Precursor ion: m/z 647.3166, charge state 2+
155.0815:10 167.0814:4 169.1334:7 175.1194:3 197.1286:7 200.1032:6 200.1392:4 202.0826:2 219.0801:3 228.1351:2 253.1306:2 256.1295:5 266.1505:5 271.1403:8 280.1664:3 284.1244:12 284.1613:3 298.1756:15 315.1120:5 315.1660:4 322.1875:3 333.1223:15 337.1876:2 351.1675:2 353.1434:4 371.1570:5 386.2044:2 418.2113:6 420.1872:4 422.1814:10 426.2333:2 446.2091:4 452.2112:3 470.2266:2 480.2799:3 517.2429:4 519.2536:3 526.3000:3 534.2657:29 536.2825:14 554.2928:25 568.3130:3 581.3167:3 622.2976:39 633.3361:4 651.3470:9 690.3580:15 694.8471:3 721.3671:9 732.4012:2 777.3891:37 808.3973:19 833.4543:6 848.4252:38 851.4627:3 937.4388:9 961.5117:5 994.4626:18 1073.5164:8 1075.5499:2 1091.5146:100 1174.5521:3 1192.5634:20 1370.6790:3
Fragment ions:
b2+	219.0801
b3-H2O+	315.1120
int. SNL	315.1660
y2+	322.1875
b3+	333.1223
int. SNLA	386.2044
a4+	418.2113
y3-NH3+	420.1872
b4+	446.2091
b5+	517.2429
y4+	534.2657
y5+	633.3361
y6+	690.3580
y7+	777.3891
y8+	848.4252
y9+	961.5117
y10+	1075.5499
Leading candidate: MSNLASGVPDRF
Certainty: 0.99
Alternative assignments: none in contention
Modifications: none | Calculated mass: 1292.6183 Da | Intensity explained: 29% | Bonds covered: 8 of 11 | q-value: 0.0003 | Neutral mass: 1292.619 Da | Termini: one end was not made by the enzyme | Residues the ladder does not order: M1-S2, P9-D10, R11-F12

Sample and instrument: The material is from Homo sapiens. Conditions of this sample: strain: HEK293T; material: cell lysate immunoprecipitate; genotype: overexpression of tagged ZMYND8, ubiquitin and SPOP. Digestion of the proteins employed trypsin. Tandem mass spectra were obtained on LTQ Orbitrap Elite. Note that fragments of known charge are reported as if singly charged.